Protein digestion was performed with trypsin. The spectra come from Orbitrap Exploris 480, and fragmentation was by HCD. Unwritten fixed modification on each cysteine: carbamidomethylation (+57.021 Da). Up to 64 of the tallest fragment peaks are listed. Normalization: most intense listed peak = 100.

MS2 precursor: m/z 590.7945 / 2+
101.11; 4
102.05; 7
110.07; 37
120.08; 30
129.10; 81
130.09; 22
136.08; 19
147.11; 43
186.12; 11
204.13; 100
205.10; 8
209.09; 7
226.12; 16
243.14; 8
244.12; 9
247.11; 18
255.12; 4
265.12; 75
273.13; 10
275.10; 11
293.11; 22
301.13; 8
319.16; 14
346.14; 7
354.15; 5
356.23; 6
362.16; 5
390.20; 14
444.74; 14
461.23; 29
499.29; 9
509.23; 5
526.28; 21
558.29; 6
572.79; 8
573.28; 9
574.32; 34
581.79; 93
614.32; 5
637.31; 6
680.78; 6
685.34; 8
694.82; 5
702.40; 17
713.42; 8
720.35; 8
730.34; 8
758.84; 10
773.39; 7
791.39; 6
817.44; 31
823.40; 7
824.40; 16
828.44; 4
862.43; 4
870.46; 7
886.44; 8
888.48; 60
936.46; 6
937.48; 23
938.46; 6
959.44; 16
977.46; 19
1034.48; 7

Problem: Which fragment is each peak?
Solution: y1 +K at 147.11; y2 +G at 204.13; y3 +D at 319.16; y4 +A at 390.20; y5 +A at 461.23; y6 +L at 574.32; y8 +DK at 817.44; y9 +A at 888.48; y9 2+ at 444.74; y10 2+ +Y at 526.28; b2 +EY at 293.11; b6 at 720.35; b7 +A at 791.39; b8 +A at 862.43; b9 +D at 977.46; b10 +G at 1034.48; y1-H2O at 129.10; y1-NH3 at 130.09; y2-H2O at 186.12; b2-H2O at 275.10; b3-H2O at 346.14; b7-H2O at 773.39; b9-H2O at 959.44; b10-NH3 2+ at 509.23; a1 at 102.05; a2 at 265.12; precursor-H2O 2+ at 581.79; imm(K) at 101.11; imm(Y) at 136.08

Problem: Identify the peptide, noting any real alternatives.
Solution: EYADKLAADGK
Match probability: 99%